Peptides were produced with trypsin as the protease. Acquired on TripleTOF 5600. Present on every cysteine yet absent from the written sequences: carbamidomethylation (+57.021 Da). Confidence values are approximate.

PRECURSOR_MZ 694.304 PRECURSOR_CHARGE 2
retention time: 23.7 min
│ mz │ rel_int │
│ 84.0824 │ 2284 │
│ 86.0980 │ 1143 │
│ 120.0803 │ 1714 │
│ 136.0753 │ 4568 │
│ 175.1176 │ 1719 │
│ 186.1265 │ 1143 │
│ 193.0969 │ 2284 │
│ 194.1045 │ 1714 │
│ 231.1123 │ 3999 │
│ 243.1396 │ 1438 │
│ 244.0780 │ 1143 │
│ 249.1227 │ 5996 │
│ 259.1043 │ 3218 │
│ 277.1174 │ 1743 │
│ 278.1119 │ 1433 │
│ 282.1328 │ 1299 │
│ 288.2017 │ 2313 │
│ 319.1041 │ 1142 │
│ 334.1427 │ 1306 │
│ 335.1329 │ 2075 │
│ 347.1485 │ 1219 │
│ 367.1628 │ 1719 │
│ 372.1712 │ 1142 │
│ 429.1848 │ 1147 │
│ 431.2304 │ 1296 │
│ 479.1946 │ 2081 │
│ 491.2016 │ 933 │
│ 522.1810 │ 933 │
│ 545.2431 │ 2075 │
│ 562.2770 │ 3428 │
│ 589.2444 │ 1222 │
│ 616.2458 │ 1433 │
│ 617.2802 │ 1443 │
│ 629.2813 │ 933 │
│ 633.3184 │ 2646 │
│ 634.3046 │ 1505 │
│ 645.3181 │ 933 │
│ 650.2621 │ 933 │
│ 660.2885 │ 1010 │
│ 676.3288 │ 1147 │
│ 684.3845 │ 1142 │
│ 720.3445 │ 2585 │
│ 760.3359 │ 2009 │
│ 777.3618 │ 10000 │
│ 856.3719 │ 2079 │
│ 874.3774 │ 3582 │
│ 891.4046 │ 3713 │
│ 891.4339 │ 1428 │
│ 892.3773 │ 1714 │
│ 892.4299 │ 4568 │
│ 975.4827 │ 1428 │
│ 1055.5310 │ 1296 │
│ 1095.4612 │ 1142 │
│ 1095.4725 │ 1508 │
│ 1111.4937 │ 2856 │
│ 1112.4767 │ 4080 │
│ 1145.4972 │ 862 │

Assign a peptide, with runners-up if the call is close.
{"EFGYNGSANCIR": "99%"}

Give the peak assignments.
  86.0980 imm L/I
  120.0803 imm F
  136.0753 imm Y
  175.1176 y1
  249.1227 a2
  259.1043 b2-H2O
  277.1174 b2
  278.1119 int YN
  288.2017 y2
  334.1427 b3
  335.1329 int GYN
  479.1946 b4-H2O
  545.2431 y4-NH3
  562.2770 y4
  633.3184 y5
  650.2621 b6-H2O
  720.3445 y6
  760.3359 y7-NH3
  777.3618 y7
  874.3774 y8-NH3
  891.4046 y8
  1111.4937 y10

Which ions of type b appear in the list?
b2 and b3.

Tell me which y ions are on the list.
y1, y2, y4, y5, y6, y7, y8 and y10.